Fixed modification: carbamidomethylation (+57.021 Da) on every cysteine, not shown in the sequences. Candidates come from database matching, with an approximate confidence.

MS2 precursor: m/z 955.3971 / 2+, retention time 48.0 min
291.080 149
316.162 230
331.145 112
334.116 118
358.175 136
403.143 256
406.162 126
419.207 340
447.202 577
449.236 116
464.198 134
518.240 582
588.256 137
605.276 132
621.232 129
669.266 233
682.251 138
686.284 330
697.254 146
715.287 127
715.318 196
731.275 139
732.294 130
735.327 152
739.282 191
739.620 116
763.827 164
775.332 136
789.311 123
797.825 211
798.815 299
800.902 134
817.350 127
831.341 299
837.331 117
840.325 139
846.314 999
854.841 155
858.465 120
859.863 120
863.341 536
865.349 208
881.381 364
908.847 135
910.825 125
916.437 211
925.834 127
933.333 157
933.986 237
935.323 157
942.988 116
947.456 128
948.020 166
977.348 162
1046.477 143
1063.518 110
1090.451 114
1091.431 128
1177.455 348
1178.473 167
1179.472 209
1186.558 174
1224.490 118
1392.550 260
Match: AIMMASQSLMCGHQDVM (0.99)
Formula: C76H128N22O25S5 | Calculated mass: 1908.8025 Da | Intensity explained: 50% | Bonds covered: 11 of 16 | Specificity: one end was not made by the enzyme | Residues the ladder does not order: A1-I2, G12-D15, V16-M17
Identified fragments: [(316.16, "b3"), (419.21, "a4"), (447.20, "b4"), (518.24, "b5"), (605.28, "b6"), (669.27, "y6-17"), (686.28, "y6"), (715.32, "b7-18"), (732.29, "y13^2+"), (789.31, "y14-17^2+"), (797.83, "y14^2+"), (831.34, "b15^2+"), (846.31, "y7"), (854.84, "y15-17^2+"), (863.34, "y15^2+"), (916.44, "b9-17"), (977.35, "y8"), (1046.48, "b10-18"), (1090.45, "y9"), (1177.46, "y10"), (1224.49, "b11"), (1392.55, "y12")]

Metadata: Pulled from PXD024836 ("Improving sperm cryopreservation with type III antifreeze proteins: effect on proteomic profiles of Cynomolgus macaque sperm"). Recorded for this sample: organism: Macaca fascicularis; material: sperm. Digestion protease: trypsin. Which instrument? timsTOF Pro.